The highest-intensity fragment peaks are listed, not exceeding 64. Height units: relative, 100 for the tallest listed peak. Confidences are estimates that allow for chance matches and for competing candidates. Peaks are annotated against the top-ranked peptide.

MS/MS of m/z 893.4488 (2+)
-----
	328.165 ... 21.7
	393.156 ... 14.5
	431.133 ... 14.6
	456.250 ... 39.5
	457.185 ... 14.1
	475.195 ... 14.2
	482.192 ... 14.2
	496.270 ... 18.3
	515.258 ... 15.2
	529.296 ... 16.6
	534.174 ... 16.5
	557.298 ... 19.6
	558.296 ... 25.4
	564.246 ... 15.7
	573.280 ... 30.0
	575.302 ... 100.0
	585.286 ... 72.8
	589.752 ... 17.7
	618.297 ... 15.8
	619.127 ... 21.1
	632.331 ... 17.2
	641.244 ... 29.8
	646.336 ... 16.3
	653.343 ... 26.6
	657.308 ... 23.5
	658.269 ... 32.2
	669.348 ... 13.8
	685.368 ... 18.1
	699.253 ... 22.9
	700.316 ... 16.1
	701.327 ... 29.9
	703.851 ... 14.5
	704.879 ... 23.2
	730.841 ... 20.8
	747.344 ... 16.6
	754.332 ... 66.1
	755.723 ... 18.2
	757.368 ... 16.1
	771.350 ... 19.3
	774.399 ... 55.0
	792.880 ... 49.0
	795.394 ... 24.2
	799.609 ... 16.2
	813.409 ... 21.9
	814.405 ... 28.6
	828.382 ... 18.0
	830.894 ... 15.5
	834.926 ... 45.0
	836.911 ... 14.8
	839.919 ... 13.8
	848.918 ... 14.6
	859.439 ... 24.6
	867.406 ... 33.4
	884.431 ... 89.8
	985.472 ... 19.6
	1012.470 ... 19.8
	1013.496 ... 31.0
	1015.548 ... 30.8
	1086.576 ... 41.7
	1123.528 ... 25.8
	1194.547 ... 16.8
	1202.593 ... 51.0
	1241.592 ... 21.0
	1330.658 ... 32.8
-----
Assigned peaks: 575.302 (y5), 646.336 (y6 +A), 774.399 (y7 +Q), 1015.548 (y9 +LQ), 1086.576 (y10 +A), 1330.658 (y12 +ED), 836.911 (y15^2 +NDL), 456.250 (b4), 585.286 (b5 +E), 700.316 (b6 +D), 771.350 (b7 +A), 884.431 (b8 +L), 848.918 (b15^2), 557.298 (y5-H2O), 757.368 (y7-NH3), 657.308 (y12-NH3^2), 828.382 (y15-NH3^2), 754.332 (b7-NH3), 867.406 (b8-NH3), 1123.528 (b10-NH3), 1194.547 (b11-NH3), 839.919 (b15-H2O^2)
Possible sequences: {"LNDLEDALQQAKEDLA": 0.99}
PTMs: none | Elemental formula: C75H124N20O30 | Calculated mass: 1784.8792 Da | Explained intensity: 45% | Taxon: Homo sapiens | Observed mass: 1784.883 Da | Termini: one end was not made by the enzyme | Order not fixed by the main ion series: N2-L4, K12-L15

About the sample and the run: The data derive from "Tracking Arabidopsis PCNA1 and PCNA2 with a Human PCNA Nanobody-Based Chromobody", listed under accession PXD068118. The analysed material came from Arabidopsis thaliana. The sample: material: flower buds; treatment: pull-down with RFP-Trap; extract: formaldehyde cross-linked RFP-Trap immunoprecipitate. Enzymatic digestion was performed using trypsin. Spectra were acquired on timsTOF Pro 2.